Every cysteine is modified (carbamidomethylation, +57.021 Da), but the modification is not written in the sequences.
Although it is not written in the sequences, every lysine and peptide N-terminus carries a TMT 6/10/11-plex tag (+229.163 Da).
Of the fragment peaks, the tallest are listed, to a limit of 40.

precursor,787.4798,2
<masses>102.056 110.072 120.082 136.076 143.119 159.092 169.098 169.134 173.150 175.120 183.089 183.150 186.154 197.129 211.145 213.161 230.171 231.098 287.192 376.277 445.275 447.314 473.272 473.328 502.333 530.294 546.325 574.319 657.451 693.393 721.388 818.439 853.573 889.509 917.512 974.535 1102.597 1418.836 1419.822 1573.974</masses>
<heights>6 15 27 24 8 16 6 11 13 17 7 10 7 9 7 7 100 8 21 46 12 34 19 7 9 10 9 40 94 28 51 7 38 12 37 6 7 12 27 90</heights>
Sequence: GWTFPVPLAK
Confidence: 99%
Modified residues: only the fixed ones | Molecular formula: C72[13C]8H122N14[15N]2O16 | Precursor error: +1.1 ppm | Taxon: Cupriavidus necator
Annotated peaks: 230.171: whole tag, 657.451: y4, 721.388: b4, 376.277: y1, 574.319: b3, 853.573: y6, 917.512: b6, 447.314: y2, 693.393: a4, 120.082: imm(F), 287.192: b1, 473.272: b2, 159.092: imm(W), 445.275: a2, 889.509: a6, 169.134: int PV-CO, 183.150: int PL-CO, 197.129: int PV, 546.325: a3, 818.439: b5, 211.145: int PL

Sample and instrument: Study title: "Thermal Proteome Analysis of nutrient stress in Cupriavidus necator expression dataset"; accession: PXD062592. The sample was prepared from Cupriavidus necator H16. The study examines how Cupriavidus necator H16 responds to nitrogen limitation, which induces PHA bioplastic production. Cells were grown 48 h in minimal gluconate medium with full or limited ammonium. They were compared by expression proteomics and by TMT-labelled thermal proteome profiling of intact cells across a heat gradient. Conditions of this sample: strain: H16; material: cells. The enzyme used for digestion was trypsin. The measurements were made on Q Exactive. Note that fragments of known charge are reported as if singly charged.